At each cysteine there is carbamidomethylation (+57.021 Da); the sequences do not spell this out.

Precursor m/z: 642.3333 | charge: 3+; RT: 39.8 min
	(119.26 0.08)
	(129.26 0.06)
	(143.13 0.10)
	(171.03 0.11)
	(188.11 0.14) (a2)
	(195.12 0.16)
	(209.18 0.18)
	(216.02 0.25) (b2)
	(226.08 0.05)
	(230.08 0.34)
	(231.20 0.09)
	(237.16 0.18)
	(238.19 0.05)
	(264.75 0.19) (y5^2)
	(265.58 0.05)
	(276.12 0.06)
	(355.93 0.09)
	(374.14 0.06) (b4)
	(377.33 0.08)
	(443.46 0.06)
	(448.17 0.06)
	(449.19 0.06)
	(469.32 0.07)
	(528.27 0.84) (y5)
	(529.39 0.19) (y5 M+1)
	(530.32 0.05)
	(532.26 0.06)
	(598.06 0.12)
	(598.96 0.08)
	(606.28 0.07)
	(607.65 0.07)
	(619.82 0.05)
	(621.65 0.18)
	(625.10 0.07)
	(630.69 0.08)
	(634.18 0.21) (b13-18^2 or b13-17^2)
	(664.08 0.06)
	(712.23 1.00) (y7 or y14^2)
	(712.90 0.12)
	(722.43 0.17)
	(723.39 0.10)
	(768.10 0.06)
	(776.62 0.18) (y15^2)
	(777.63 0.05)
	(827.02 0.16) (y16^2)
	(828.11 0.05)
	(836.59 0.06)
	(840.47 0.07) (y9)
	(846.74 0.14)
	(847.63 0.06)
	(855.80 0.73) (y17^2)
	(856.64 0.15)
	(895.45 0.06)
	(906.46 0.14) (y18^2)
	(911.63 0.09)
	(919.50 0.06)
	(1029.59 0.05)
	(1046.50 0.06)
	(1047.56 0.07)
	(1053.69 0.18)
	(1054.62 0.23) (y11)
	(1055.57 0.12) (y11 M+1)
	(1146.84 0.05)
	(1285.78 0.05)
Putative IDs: {"NTGTEPDRLTGAAIPQAGR": "99%"}
Modified residues: none
Bond coverage: 7 of 18
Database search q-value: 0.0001
Protein: DUF1775 domain-containing protein (KEC54_08050, A0AAX3WMQ2)
Organism: Methylorubrum extorquens
Measured neutral mass: 1923.978 Da
Residues whose order the peaks leave open: E5-R8, L9-T10, G11-I14, P15-R19

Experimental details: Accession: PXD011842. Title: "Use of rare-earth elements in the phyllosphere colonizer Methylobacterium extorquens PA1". Organism of origin: Methylorubrum extorquens PA1. The sample: strain: PA1; material: bacterial cells; setting: in planta (Arabidopsis thaliana phyllosphere). Proteolytic enzyme: trypsin. The spectra come from Orbitrap Fusion, and fragmentation was by HCD. Fragment tolerance: 0.5 m/z.